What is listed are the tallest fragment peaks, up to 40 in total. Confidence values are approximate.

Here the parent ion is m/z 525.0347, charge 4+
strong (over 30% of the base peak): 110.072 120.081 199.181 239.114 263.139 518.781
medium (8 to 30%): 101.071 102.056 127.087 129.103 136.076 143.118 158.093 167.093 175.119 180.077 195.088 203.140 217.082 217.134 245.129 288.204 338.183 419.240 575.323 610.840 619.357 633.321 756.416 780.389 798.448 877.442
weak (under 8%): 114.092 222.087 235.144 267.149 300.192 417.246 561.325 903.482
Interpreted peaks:
239.114: b2
518.781: b9^2+
110.072: Imm-H
120.081: Imm-F
633.321: y5
175.119: y1
575.323: b10^2+
217.134: int PF-28
288.204: y2
877.442: y7
780.389: y6
338.183: b3
610.840: b11^2+
217.082: int ES
102.056: Imm-E
245.129: int PF
158.093: y1-17
417.246: y3
Putative peptide: THVESLRVNLAPFSEELR, 99%
PTMs: none; Chemical formula: C92H149N27O29; Error: +3.9 ppm; Matched intensity: 51%; Cleavages seen: 10 of 17; Source protein: Apolipoprotein A-I (APOA1, A0A9L0RR06); Residues: 162-179; Precursor neutral mass: 2096.110 Da; Order not fixed by the main ion series: T1-H2, E4-N9, S14-E15
Likely interfering peptide: ILQALEFHTVPFR (3+), giving y3 419.240, y5 619.357, y6 756.416, y7 903.482

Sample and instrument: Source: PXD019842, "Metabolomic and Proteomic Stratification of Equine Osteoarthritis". The sample was sourced from Equus caballus. Digested with trypsin. Spectrometer: Q Exactive.